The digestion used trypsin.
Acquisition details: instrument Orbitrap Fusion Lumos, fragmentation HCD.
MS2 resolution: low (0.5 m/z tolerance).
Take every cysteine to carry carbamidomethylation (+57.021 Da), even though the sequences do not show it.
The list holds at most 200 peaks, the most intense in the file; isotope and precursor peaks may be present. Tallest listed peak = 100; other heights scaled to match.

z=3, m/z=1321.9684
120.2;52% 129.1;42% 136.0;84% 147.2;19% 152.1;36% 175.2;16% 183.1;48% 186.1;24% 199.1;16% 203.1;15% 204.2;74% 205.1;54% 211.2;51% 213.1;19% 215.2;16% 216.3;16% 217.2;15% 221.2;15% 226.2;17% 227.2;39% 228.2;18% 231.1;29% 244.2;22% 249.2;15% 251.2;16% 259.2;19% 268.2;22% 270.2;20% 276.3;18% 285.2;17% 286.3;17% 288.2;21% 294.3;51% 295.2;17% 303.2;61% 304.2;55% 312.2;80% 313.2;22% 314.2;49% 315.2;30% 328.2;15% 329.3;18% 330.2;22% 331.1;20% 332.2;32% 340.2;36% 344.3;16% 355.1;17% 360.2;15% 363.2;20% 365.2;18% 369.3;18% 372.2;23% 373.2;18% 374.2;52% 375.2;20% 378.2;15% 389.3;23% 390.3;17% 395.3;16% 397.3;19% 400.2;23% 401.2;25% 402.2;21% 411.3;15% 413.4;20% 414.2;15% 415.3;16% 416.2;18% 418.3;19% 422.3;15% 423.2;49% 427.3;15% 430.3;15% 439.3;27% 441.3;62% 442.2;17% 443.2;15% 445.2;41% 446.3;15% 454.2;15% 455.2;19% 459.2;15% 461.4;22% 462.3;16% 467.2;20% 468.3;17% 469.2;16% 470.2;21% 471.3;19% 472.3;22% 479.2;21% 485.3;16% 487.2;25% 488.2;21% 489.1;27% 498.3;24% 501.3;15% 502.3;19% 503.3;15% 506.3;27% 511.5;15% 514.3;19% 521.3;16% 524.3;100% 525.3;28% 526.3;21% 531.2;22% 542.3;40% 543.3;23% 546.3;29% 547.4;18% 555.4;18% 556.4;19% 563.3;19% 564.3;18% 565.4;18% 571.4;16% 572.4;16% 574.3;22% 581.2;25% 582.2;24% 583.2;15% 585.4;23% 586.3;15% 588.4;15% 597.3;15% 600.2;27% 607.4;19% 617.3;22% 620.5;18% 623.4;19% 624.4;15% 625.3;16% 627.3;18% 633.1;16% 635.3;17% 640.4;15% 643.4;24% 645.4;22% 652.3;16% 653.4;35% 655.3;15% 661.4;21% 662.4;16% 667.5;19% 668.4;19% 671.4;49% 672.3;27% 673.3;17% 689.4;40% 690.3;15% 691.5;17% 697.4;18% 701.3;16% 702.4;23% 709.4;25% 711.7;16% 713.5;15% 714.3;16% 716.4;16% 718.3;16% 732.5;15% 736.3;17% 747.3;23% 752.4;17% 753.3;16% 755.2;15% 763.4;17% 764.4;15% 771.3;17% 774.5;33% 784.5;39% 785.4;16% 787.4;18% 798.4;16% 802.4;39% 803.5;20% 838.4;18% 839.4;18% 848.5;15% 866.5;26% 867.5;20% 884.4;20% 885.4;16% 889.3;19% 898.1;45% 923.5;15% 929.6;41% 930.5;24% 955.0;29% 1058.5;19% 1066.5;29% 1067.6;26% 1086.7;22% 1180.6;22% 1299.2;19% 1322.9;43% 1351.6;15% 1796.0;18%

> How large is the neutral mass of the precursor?
From (m/z − 1.00728) × 3 we get 3962.883 Da.

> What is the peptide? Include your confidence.
FGVYSNTDAQDGIPLTETFLPELFQNHGYYTAAVGK
Probability correct: 90%

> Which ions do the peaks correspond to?
147.2 → y1
204.2 → y2
303.2 → y3
152.1 → y3++
374.2 → y4
445.2 → y5
546.3 → y6
709.4 → y7
929.6 → y9
1066.5 → y10
1180.6 → y11
467.2 → b4
668.4 → b6
884.4 → b8
1796.0 → b32++
129.1 → y1-H2O
186.1 → y2-H2O
285.2 → y3-H2O
427.3 → y5-H2O
752.4 → b7-NH3
1351.6 → b13-NH3
120.2 → imm. F
136.0 → imm. Y
446.3 → y5 iso1
930.5 → y9 iso1

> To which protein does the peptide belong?
Uncharacterized sulfatase YdeN (ydeN, P77318), residues 148 to 183.

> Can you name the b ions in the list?
b4, b6, b8 and b32.